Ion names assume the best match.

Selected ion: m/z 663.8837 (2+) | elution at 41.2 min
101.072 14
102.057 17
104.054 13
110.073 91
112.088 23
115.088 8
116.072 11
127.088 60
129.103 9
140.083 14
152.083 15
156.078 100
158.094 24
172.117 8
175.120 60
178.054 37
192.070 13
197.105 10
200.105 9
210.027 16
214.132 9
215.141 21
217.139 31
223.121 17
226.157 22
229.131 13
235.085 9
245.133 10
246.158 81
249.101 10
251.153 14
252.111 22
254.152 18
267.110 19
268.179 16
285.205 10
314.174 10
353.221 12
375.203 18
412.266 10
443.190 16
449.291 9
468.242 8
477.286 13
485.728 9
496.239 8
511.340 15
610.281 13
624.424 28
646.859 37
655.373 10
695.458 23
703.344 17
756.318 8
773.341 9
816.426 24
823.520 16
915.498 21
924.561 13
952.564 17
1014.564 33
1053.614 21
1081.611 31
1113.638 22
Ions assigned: y1+ +R = 175.120, y2+ +A = 246.158, y3+ +E = 375.203, y6+ +AQE = 703.344, y7+ +L = 816.426, y8+ +V = 915.498, y9+ +V = 1014.564, y10+ +V = 1113.638, b1+ +[Carbamidomethyl]-R = 214.132, b3+ +VV = 412.266, b4+ +V = 511.340, b5+ +L = 624.424, b6+ +A = 695.458, b7+ +Q = 823.520, b8+ +E = 952.564, b9+ +E = 1081.611, y1-NH3+ = 158.094, y2-NH3+ = 229.131, a2+ = 285.205, a9+ = 1053.614, precursor-NH3++ = 655.373, immonium Q = 101.072, immonium E = 102.057, immonium R-NH3 = 112.088
Leading candidate: [Carbamidomethyl]-RVVVLAQEEAR, probability 0.85; other, probability 0.15
Modifications: carbamidomethylation on the N-terminus
Precursor mass error: +8.5 ppm
Explained intensity: 42%
Bonds covered: 10 of 10

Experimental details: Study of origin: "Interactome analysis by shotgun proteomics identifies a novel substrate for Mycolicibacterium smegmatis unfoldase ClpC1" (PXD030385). The material is from Mycolicibacterium smegmatis MC2 155. Conditions of this sample: strain: MC2155; treatment: anti-FLAG co-immunoprecipitation. Peptides were produced with trypsin as the protease. The instrument in this experiment was Q Exactive.